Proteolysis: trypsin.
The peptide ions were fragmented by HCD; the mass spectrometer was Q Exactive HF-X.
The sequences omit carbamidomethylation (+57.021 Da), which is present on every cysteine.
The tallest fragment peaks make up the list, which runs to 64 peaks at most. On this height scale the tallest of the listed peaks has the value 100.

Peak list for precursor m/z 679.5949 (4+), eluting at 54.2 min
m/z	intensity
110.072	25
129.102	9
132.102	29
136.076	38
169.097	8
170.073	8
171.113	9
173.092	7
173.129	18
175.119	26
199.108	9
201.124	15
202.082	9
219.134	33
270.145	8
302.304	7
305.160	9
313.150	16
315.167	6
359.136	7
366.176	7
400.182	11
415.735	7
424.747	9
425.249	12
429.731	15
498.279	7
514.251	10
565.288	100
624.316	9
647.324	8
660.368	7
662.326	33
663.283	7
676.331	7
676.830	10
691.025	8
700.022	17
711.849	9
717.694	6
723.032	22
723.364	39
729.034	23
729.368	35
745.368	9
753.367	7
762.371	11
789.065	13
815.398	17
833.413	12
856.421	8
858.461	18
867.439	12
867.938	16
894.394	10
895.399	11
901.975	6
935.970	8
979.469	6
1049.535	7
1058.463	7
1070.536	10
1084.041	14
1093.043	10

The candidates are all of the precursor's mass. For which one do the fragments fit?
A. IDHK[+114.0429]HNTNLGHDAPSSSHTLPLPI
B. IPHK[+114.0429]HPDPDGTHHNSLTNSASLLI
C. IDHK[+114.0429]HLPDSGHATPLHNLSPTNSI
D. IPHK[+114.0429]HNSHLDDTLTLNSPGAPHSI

Answer: C

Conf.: 0.99
Marked peaks:
- 110.072: immonium H
- 132.102: y(1)
- 201.124: a(2)
- 219.134: y(2)
- 270.145: internal ATP
- 313.150: internal PTN
- 315.167: y(3)-18
- 366.176: b(3)
- 400.182: internal SPTN
- 429.731: b(6)^2+
- 514.251: y(5)-17
- 624.316: b(16)^3+
- 662.326: b(17)^3+
- 676.331: b(11)^2+
- 676.830: b(11)^2+ iso1
- 700.022: b(18)^3+
- 711.849: b(12)^2+
- 729.034: b(19)^3+
- 729.368: b(19)^3+ iso1
- 745.368: b(5)
- 753.367: b(13)-18^2+
- 762.371: b(13)^2+
- 858.461: b(6)
- 867.439: b(15)^2+
- 867.938: b(15)^2+ iso1
- 935.970: b(16)^2+
- 1049.535: b(18)^2+
- 1070.536: b(8)
- 1084.041: b(19)-18^2+
- 1093.043: b(19)^2+